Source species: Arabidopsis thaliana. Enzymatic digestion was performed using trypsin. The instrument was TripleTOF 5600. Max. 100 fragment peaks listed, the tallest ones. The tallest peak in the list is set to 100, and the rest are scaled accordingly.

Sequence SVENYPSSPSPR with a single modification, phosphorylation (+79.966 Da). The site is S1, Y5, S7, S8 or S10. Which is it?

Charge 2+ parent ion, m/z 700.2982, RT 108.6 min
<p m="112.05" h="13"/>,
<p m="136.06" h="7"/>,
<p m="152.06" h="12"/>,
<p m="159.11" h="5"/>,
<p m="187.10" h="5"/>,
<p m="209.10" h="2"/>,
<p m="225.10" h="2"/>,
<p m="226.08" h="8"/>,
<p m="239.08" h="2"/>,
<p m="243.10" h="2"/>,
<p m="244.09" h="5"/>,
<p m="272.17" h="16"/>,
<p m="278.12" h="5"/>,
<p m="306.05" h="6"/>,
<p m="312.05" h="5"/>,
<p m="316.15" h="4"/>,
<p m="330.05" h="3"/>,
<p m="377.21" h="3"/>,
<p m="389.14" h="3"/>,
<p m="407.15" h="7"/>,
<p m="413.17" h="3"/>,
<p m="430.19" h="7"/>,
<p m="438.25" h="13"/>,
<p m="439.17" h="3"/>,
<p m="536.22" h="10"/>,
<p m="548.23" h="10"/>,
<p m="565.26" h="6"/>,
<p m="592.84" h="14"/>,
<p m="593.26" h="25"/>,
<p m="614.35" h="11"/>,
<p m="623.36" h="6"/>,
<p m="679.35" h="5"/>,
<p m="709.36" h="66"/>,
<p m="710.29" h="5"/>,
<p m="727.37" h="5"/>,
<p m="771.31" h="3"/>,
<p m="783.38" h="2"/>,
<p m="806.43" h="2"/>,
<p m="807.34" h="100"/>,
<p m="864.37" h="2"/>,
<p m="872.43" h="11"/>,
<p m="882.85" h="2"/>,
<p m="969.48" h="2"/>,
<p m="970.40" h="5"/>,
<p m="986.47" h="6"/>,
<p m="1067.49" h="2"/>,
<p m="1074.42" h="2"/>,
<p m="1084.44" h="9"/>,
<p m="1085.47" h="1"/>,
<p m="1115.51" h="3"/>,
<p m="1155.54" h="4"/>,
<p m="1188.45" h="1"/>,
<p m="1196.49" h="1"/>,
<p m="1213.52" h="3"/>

Ion evidence (y_3+ at 439.17, y_4+ at 536.22 and b_8+ at 864.37) fits S10, not S8. When tested against y_3+ at 439.17, y_4+ at 536.22 and b_8+ at 864.37, the placement at S10 holds and the placement at S7 does not. When tested against y_4+ at 536.22, b_5+ at 593.26 and y_7+ at 807.34, the placement at S10 holds and the placement at Y5 does not. Modification site S10, peptide SVENYPSSPS(ph)PR.

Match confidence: 99%
Marked peaks:
159.11 → a_2+
244.09 → internal EN
272.17 → y_2+
316.15 → b_3+
407.15 → internal ENY
413.17 → b_4-NH3+
430.19 → b_4+
438.25 → y_4-H3PO4+
439.17 → y_3+
536.22 → y_4+
565.26 → a_5+
593.26 → b_5+
709.36 → y_7-H3PO4+
710.29 → y_6+
807.34 → y_7+
864.37 → b_8+
872.43 → y_8-H3PO4+
970.40 → y_8+
986.47 → y_9-H3PO4+
1084.44 → y_9+
1115.51 → y_10-H3PO4+